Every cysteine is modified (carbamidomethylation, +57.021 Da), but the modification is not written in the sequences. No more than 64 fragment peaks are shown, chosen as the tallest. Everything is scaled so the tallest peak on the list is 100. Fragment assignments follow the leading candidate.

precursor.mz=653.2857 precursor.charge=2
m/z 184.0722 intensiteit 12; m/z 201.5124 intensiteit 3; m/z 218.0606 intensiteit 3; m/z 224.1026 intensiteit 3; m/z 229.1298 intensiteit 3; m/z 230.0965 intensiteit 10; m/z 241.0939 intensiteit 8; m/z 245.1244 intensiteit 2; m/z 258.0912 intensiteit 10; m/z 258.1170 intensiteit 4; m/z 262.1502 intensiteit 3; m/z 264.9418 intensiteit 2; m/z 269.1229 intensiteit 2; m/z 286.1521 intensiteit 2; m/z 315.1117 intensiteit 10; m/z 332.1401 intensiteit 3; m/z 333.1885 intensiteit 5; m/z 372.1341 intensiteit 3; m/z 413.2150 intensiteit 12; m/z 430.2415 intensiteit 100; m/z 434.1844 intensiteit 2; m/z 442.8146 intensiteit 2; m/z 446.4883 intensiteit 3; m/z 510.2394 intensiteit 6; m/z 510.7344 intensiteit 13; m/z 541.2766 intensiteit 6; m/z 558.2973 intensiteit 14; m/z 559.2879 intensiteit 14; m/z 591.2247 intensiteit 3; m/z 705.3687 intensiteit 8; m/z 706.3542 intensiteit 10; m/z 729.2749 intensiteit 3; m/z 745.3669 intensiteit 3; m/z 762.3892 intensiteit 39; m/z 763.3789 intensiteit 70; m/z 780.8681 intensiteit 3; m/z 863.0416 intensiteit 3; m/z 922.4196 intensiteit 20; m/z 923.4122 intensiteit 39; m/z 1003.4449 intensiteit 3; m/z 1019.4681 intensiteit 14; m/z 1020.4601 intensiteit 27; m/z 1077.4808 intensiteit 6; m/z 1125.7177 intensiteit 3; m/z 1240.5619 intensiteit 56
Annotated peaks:
  262.1502 y2+
  333.1885 y3+
  430.2415 y4+
  559.2879 y5+
  706.3542 y6+
  763.3789 y7+
  923.4122 y8+
  1020.4601 y9+
  510.7344 y9++
  1077.4808 y10+
  245.1244 y2-NH3+
  413.2150 y4-NH3+
  541.2766 y5-H2O+
  745.3669 y7-H2O+
  1003.4449 y9-NH3+
  729.2749 b9-H2O+
  218.0606 int. CG
  230.0965 int. PC-CO
  258.0912 int. PC
  269.1229 int. GGGP
  315.1117 int. GPC
  372.1341 int. GGPC
  591.2247 int. PCGFQ[+0.9840]
Interpretation: GGGGGPCGFQ[+0.9840]PASR
Certainty: 0.98
Formula: C53H80N18O19S
Calculated monoisotopic mass: 1304.5568 Da
Precursor mass error: +0.0 ppm
Bond coverage: 9 of 13
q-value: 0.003
Protein's organism: Homo sapiens
Neutral mass: 1304.557 Da
Stretches of unproven order: S13-R14

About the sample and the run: The sample was taken from Homo sapiens. The sample: strain: Jurkat Flp-In T-REx; material: GFP-trap immunoprecipitate from cell lysate. Peptides were produced with trypsin as the protease. Measured on Q Exactive. Fragment m/z values are singly charged equivalents where a charge could be assigned, and as recorded otherwise.